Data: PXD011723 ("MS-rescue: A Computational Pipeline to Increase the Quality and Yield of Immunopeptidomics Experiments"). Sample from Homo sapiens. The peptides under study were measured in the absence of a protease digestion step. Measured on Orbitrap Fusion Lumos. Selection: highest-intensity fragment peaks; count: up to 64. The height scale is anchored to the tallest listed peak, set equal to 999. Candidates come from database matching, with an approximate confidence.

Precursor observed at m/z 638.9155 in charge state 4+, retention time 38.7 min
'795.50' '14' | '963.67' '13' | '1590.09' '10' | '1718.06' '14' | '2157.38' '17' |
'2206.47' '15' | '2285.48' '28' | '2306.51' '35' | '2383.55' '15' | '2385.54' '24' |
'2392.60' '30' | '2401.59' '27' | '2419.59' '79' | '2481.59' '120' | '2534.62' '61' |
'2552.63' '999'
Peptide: APVKKLVVKGGKKKKQVLKFTLD [90%]
Modifications: none | Formula: C120H214N32O28 | Explained intensity: 89% | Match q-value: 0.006 | From protein: Large ribosomal subunit protein eL22 (RPL22, P35268) | Organism: Homo sapiens | Neutral mass: 2551.633 Da
Peak assignments: y15 = 1718.06; y19 = 2157.38; y20 = 2285.48; y22 = 2481.59; b9 = 963.67; b15 = 1590.09; b21 = 2306.51; b22 = 2419.59; b22-H2O = 2401.59; precursor = 2552.63